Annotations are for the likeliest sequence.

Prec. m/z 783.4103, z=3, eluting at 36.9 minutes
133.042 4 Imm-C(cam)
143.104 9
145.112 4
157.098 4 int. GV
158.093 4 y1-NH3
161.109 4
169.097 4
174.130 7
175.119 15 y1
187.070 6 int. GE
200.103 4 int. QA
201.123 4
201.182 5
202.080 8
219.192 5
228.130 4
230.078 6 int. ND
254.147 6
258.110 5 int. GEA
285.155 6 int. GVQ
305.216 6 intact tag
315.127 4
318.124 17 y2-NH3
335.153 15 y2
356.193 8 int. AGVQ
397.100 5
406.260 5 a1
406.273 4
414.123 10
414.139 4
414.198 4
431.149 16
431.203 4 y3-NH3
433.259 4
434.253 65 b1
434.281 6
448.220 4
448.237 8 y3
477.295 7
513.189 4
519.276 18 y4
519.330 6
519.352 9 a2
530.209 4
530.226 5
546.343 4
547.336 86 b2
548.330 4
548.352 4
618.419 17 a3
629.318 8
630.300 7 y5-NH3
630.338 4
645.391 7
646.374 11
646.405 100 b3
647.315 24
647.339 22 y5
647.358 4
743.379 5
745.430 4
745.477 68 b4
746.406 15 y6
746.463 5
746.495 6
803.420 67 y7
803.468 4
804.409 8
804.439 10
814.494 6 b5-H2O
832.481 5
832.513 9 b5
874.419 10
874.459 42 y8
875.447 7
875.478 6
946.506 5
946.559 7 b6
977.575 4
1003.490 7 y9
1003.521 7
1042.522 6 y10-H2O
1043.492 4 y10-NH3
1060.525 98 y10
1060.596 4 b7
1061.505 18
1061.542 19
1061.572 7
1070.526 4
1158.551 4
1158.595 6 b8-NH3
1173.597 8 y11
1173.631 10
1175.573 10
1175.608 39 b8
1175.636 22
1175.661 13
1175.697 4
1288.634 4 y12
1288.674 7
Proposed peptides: {"[+304.2054]-ELVVSNNDIGEAGVQALC[+57.0215]R": "99%"}
Mods: an iTRAQ 8-plex tag on the N-terminus and carbamidomethylation on C18 | Calculated monoisotopic mass: 2347.2109 Da | Intensity explained: 66% | Cleavages seen: 18 of 18 | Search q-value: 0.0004 | Source protein: Ribonuclease inhibitor (RNH1, A0ABI7W5Q9) | Position in protein: 212-230 | Observed mass: 2347.209 Da | Order not shown by the fragments: none

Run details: The analysed material came from Felis catus. Protease used: trypsin. The mass spectrometer was TripleTOF 5600.